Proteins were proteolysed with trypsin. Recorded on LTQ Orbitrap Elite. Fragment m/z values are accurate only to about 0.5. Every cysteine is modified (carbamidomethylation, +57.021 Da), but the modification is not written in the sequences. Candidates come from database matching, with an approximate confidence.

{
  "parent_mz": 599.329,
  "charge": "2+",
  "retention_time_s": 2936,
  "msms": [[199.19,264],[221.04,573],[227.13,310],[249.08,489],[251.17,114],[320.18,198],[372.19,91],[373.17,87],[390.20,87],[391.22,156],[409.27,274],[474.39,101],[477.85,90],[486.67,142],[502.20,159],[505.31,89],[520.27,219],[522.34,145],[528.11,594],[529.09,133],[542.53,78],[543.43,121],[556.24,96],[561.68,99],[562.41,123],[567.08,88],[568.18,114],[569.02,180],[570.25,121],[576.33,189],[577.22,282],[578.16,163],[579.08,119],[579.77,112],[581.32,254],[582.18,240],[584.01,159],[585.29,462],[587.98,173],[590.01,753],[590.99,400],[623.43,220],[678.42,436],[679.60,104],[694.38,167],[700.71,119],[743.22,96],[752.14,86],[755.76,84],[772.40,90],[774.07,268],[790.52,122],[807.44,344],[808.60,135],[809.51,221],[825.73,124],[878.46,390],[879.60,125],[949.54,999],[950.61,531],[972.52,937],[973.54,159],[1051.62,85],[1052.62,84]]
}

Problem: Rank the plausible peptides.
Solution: TFAAEGFTLIK
Reliability: 0.99

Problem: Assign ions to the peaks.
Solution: 474.39 is y4, 678.42 is y6, 807.44 is y7, 878.46 is y8, 949.54 is y9, 249.08 is b2, 320.18 is b3, 391.22 is b4, 520.27 is b5, 577.22 is b6, 1051.62 is b10, 502.20 is b5-H2O, 221.04 is a2, 590.01 is precursor-H2O++, 679.60 is y6 M+1, 808.60 is y7 M+1, 879.60 is y8 M+1, 950.61 is y9 M+1

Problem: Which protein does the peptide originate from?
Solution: Uncharacterized protein (Tb10.70.5900, Q38C50), residues 164 to 174.

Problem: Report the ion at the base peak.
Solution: m/z: 949.54 | Ion: y9 | Description: the last 9 residues (AAEGFTLIK), charge 1+